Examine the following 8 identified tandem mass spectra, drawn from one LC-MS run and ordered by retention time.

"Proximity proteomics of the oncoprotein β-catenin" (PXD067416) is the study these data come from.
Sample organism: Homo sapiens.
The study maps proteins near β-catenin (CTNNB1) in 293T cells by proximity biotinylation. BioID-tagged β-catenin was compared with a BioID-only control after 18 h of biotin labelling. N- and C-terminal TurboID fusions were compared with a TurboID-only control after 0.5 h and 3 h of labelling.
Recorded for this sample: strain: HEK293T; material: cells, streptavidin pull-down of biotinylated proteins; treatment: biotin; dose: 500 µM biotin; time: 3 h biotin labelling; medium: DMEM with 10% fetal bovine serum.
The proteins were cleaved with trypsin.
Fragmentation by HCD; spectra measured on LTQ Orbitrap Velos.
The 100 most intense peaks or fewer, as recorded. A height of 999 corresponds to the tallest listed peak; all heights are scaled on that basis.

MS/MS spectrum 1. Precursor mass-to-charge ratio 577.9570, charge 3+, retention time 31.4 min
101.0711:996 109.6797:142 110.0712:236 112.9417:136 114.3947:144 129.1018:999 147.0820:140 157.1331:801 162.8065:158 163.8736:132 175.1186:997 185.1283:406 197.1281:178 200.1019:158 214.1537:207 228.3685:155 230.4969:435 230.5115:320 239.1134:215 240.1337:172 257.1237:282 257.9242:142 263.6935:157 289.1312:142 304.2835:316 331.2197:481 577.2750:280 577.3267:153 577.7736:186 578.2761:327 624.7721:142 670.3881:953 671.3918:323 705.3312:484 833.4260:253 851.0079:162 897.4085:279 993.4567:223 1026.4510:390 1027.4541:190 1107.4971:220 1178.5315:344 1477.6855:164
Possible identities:
* LAQQIANC[Carbamidomethyl]KQC[Carbamidomethyl]IER, near certain, 99%
PTMs: carbamidomethylation on C8 and carbamidomethylation on C11; Formula: C70H122N24O23S2; Precursor error: -3.7 ppm; Matched intensity: 34%; Source protein: E3 ubiquitin-protein ligase Midline-1 (MID1, O15344); Protein positions: 295-308
Identified fragments:
175.1186  y1
705.3312  y5
833.4260  y6
993.4567  y7
1107.4971  y8
1178.5315  y9
185.1283  b2
157.1331  a2
101.0711  immonium Q

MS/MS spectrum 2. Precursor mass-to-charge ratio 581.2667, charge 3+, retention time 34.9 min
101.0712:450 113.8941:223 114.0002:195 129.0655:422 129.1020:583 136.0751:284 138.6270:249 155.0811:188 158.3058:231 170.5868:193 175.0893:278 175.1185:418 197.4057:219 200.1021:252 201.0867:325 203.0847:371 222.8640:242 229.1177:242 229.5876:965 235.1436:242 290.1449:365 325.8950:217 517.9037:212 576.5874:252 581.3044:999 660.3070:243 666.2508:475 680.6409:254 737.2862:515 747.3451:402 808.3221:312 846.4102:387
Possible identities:
* AGGPPQVAGAQAAC[Carbamidomethyl]SEDR, very likely, 90%
PTMs: carbamidomethylation on C14; Formula: C69H112N24O27S; Precursor error: -3.8 ppm; Matched intensity: 29%; Source protein: Centromere protein H (CENPH, Q9H3R5); Protein positions: 22-39
Identified fragments:
175.1185  y1
290.1449  y2
666.2508  y5
737.2862  y6
808.3221  y7
129.0655  b2
101.0712  a2
200.1021  internal AGA

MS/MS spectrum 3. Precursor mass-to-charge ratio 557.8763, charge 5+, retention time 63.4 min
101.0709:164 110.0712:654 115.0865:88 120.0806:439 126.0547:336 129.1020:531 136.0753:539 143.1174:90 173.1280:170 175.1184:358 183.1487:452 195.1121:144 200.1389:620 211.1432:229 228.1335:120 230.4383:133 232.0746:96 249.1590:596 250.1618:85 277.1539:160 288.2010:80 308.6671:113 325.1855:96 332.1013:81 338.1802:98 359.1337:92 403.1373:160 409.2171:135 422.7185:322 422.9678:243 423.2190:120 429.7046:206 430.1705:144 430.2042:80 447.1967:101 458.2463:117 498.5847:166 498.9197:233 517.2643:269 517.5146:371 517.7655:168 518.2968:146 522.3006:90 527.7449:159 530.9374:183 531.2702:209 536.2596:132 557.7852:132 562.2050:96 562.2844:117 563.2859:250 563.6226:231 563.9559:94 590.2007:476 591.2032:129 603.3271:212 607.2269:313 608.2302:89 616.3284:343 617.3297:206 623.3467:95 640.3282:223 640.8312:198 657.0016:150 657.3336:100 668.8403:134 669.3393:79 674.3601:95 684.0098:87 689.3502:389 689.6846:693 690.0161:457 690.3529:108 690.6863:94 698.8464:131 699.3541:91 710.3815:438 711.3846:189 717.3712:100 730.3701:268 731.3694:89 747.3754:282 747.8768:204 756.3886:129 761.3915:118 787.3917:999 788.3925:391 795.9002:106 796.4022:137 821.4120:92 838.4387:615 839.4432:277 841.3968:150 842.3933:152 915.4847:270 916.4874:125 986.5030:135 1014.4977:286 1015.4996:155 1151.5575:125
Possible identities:
* AC[Carbamidomethyl]GNFGIPC[Carbamidomethyl]ELRVTSAHKGPDETLR, very likely, 90%
PTMs: carbamidomethylation on C2 and carbamidomethylation on C9; Formula: C117H189N37O38S2; Precursor error: +0.6 ppm; Matched intensity: 33%; Source protein: Bifunctional phosphoribosylaminoimidazole carboxylase/phosphoribosylaminoimidazole succinocarboxamide synthetase (PAICS, P22234); Protein positions: 287-311
Identified fragments:
175.1184  y1
288.2010  y2
518.2968  y4
730.3701  y6
787.3917  y7
915.4847  y8
458.2463  y8^2+
657.0016  y17^3+
689.3502  y18^3+
232.0746  b2
403.1373  b4
607.2269  b6
590.2007  b6-NH3
332.1013  internal C[Carbamidomethyl]GN
110.0712  immonium H
120.0806  immonium F
591.2032  b6-NH3 isotope
608.2302  b6 isotope
657.3336  y17^3+ isotope
689.6846  y18^3+ isotope
690.0161  y18^3+ 2nd isotope
690.3529  y18^3+ 3rd isotope
731.3694  y6 isotope
788.3925  y7 isotope
916.4874  y8 isotope

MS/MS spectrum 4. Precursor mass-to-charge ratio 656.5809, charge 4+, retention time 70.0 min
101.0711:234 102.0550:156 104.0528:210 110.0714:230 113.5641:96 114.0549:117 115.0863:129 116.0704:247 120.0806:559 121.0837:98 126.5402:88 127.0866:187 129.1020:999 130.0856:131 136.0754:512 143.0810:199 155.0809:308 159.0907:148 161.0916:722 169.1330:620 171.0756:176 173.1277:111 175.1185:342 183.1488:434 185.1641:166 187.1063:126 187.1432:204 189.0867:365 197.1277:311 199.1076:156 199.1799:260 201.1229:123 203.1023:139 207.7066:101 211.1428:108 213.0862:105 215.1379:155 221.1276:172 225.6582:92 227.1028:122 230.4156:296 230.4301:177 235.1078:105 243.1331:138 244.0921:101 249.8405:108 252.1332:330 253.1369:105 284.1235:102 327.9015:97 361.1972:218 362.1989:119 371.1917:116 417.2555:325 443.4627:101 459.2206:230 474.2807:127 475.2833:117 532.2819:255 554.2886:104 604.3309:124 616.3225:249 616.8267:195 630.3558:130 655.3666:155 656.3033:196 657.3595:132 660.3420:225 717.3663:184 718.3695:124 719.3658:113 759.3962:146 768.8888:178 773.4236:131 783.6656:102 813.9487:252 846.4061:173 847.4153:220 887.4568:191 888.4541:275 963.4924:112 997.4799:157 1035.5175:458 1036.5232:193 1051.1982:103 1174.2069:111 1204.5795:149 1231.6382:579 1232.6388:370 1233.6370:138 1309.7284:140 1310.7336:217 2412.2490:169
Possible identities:
* TSGPESSMKVTSSIPVFDLQDGGRK, very likely, 90%
PTMs: none; Formula: C111H183N31O40S; Precursor error: -0.5 ppm; Matched intensity: 38%; Source protein: Pogo transposable element with ZNF domain (POGZ, Q7Z3K3); Protein positions: 351-375
Identified fragments:
417.2555  y4
532.2819  y5
660.3420  y6
773.4236  y7
888.4541  y8
1035.5175  y9
1231.6382  y11
616.3225  y11^2+
189.0867  b2
129.1020  y1-H2O
130.0856  y1-NH3
171.0756  b2-H2O
161.0916  a2
284.1235  internal GPE
459.2206  internal PVFD
101.0711  immonium Q
102.0550  immonium E
104.0528  immonium M
120.0806  immonium F
121.0837  immonium F isotope
616.8267  y11^2+ isotope
1036.5232  y9 isotope
1232.6388  y11 isotope
1233.6370  y11 2nd isotope
Looks chimeric with: KIVHDYRQGIVPPGLTENELWR, 4+, precursor 655.85. Ions: y1 175.1185, y2 361.1972, y3 474.2807, y5 717.3663, y6 846.4061, b11 1309.7284

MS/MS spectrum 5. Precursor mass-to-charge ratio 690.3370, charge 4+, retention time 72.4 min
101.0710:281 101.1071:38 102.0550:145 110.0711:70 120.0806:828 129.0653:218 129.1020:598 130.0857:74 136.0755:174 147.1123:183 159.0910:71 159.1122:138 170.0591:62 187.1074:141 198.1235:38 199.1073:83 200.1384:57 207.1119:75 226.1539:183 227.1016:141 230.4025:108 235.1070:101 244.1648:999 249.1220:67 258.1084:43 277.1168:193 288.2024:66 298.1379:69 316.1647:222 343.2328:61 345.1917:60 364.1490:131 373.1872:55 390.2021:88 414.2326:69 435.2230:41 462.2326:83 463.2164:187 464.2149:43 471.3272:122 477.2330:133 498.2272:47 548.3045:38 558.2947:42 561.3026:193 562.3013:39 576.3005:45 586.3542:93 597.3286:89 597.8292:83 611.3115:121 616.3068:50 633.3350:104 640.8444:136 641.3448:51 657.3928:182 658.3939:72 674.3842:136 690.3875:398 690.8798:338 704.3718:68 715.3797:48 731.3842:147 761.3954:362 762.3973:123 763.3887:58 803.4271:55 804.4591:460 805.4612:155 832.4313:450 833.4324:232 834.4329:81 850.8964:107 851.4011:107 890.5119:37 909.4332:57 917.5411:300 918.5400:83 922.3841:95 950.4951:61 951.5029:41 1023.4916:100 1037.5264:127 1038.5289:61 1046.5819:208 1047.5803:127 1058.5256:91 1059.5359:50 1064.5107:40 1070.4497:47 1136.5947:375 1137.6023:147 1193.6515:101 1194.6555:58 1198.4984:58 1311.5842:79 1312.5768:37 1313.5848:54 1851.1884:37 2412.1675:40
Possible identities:
* GAENSKGYDFEIKFNPEAGANC[Carbamidomethyl]LVK, very likely, 90%
PTMs: carbamidomethylation on C22; Formula: C121H184N32O40S; Precursor error: +4.4 ppm; Matched intensity: 36%; Source protein: Kinetochore protein NDC80 homolog (NDC80, O14777); Protein positions: 428-452
Identified fragments:
147.1123  y1
633.3350  y5
704.3718  y6
761.3954  y7
832.4313  y8
1058.5256  y10
129.0653  b2
258.1084  b3
922.3841  b9
1198.4984  b11
1311.5842  b12
850.8964  b15^2+
129.1020  y1-H2O
130.0857  y1-NH3
616.3068  y5-NH3
101.0710  a2
298.1379  internal PEA
373.1872  internal C[Carbamidomethyl]LV
390.2021  internal FEI
464.2149  internal KGYD
101.1071  immonium K
102.0550  immonium E
120.0806  immonium F
136.0755  immonium Y
762.3973  y7 isotope
833.4324  y8 isotope
834.4329  y8 2nd isotope
851.4011  b15^2+ isotope
1059.5359  y10 isotope
1312.5768  b12 isotope
1313.5848  b12 2nd isotope

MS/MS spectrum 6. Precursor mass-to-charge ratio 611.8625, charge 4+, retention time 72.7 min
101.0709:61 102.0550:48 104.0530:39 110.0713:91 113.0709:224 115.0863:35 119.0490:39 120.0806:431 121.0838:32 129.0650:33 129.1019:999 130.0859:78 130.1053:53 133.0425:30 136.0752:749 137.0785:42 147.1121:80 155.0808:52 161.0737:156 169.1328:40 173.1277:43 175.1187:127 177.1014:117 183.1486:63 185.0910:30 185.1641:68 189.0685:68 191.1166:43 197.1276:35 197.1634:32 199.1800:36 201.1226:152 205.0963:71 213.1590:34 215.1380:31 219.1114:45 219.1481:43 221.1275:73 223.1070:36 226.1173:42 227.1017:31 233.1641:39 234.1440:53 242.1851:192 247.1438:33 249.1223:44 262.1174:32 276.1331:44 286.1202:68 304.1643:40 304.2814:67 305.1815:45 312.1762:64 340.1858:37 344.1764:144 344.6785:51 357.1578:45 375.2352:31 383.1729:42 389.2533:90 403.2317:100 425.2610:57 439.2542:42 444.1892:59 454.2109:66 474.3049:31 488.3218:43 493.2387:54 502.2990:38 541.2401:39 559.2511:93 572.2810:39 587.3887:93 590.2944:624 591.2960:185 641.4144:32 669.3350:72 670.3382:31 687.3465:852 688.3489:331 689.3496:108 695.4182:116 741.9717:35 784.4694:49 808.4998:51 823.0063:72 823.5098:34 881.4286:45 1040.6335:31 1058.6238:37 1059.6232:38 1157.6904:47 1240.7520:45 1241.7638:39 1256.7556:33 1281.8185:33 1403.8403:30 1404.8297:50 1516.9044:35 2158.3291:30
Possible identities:
* IKFVVKKPELVISYLPPGMASK, near certain, 99%
PTMs: none; Formula: C117H194N26O28S; Precursor error: -2.8 ppm; Matched intensity: 72%; Source protein: General transcription factor II-I (GTF2I, P78347); Protein positions: 639-660
Identified fragments:
147.1121  y1
234.1440  y2
305.1815  y3
493.2387  y5
590.2944  y6
687.3465  y7
344.1764  y7^2+
242.1851  b2
389.2533  b3
488.3218  b4
587.3887  b5
1281.8185  b11
641.4144  b11^2+
823.0063  b14^2+
129.1019  y1-H2O
130.0859  y1-NH3
572.2810  y6-H2O
669.3350  y7-H2O
155.0808  internal PG
161.0737  internal GM-CO
173.1277  internal IS-CO
185.1641  internal LV-CO
189.0685  internal GM
201.1226  internal IS
213.1590  internal LV
219.1481  internal FV-CO
227.1017  internal PE
247.1438  internal FV
286.1202  internal PGM
340.1858  internal PEL
357.1578  internal PGMA
375.2352  internal KFV
383.1729  internal PPGM
439.2542  internal PELV
444.1892  internal PGMAS
454.2109  internal PPGMA
474.3049  internal KFVV
541.2401  internal PPGMAS
102.0550  immonium E
104.0530  immonium M
120.0806  immonium F
136.0752  immonium Y
121.0838  immonium F isotope
130.1053  y1-H2O isotope
137.0785  immonium Y isotope
344.6785  y7^2+ isotope
591.2960  y6 isotope
670.3382  y7-H2O isotope
688.3489  y7 isotope
689.3496  y7 2nd isotope
823.5098  b14^2+ isotope

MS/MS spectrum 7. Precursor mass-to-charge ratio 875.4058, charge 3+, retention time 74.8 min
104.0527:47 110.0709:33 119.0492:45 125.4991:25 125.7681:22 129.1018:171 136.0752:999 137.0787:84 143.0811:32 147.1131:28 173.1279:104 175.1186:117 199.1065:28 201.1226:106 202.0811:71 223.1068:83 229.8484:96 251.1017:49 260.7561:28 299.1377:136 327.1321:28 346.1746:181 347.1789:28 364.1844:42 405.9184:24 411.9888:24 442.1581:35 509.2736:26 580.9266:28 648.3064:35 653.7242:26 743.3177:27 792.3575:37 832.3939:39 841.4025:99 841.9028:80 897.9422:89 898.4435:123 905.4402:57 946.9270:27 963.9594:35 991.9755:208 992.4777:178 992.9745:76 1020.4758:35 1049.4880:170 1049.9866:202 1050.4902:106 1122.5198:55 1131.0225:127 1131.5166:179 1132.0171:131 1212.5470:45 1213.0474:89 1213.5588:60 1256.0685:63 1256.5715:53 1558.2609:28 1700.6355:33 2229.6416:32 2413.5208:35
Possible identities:
* LSYYDGMIQLNYRGGTPYNNER, very likely, 90%
PTMs: none; Formula: C115H170N32O37S; Precursor error: -6.5 ppm; Matched intensity: 80%; Source protein: Cation-independent mannose-6-phosphate receptor (IGF2R, P11717); Protein positions: 698-719
Identified fragments:
175.1186  y1
792.3575  y6
841.4025  y14^2+
897.9422  y15^2+
991.9755  y17^2+
1049.4880  y18^2+
1131.0225  y19^2+
1212.5470  y20^2+
1256.0685  y21^2+
201.1226  b2
364.1844  b3
832.3939  y14-H2O^2+
346.1746  b3-H2O
173.1279  a2
199.1065  internal TP
223.1068  internal SY-CO
251.1017  internal SY
299.1377  internal YY-CO
327.1321  internal YY
442.1581  internal YYD
104.0527  immonium M
136.0752  immonium Y
137.0787  immonium Y isotope
347.1789  b3-H2O isotope
841.9028  y14^2+ isotope
898.4435  y15^2+ isotope
992.4777  y17^2+ isotope
992.9745  y17^2+ 2nd isotope
1049.9866  y18^2+ isotope
1050.4902  y18^2+ 2nd isotope
1131.5166  y19^2+ isotope
1132.0171  y19^2+ 2nd isotope
1213.0474  y20^2+ isotope
1213.5588  y20^2+ 2nd isotope
1256.5715  y21^2+ isotope

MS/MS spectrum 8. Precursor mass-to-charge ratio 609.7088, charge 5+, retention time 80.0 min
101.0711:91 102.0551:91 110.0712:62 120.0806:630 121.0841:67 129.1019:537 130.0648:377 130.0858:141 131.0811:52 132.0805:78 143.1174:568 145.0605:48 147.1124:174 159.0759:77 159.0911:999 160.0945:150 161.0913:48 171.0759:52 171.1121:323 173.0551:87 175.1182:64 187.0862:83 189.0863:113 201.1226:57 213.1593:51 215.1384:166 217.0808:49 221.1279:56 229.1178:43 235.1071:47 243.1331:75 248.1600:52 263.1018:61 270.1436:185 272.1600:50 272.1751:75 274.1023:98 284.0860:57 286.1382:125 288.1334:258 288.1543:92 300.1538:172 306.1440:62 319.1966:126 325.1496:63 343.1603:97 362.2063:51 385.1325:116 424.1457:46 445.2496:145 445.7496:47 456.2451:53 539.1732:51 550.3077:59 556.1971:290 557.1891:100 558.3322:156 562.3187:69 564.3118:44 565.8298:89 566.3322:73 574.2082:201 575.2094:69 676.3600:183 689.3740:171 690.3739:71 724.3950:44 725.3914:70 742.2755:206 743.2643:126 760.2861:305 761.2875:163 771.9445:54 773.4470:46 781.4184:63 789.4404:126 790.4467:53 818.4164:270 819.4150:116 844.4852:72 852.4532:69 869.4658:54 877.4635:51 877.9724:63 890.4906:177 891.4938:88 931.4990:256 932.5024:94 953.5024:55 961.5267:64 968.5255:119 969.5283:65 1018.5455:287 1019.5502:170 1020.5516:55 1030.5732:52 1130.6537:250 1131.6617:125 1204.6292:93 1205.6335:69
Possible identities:
* QGDTGDWIGTFLGHKGAVWGATLNKDATK, near certain, 99%
PTMs: none; Formula: C136H206N38O42; Precursor error: -2.5 ppm; Matched intensity: 51%; Source protein: Serine-threonine kinase receptor-associated protein (STRAP, Q9Y3F4); Protein positions: 45-73
Identified fragments:
147.1124  y1
248.1600  y2
319.1966  y3
562.3187  y5
676.3600  y6
789.4404  y7
890.4906  y8
961.5267  y9
1018.5455  y10
1204.6292  y11
877.4635  y17^2+
574.2082  b6
760.2861  b7
129.1019  y1-H2O
130.0858  y1-NH3
284.0860  b3-NH3
385.1325  b4-NH3
556.1971  b6-H2O
742.2755  b7-H2O
743.2643  b7-NH3
101.0711  a1
272.1600  internal IGT
274.1023  internal GDT
288.1334  internal GTF-H2O
306.1440  internal GTF
362.2063  internal TFL
110.0712  immonium H
120.0806  immonium F
159.0911  immonium W
121.0841  immonium F isotope
160.0945  immonium W isotope
575.2094  b6 isotope
761.2875  b7 isotope
790.4467  y7 isotope
877.9724  y17^2+ isotope
891.4938  y8 isotope
1019.5502  y10 isotope
1020.5516  y10 2nd isotope
1205.6335  y11 isotope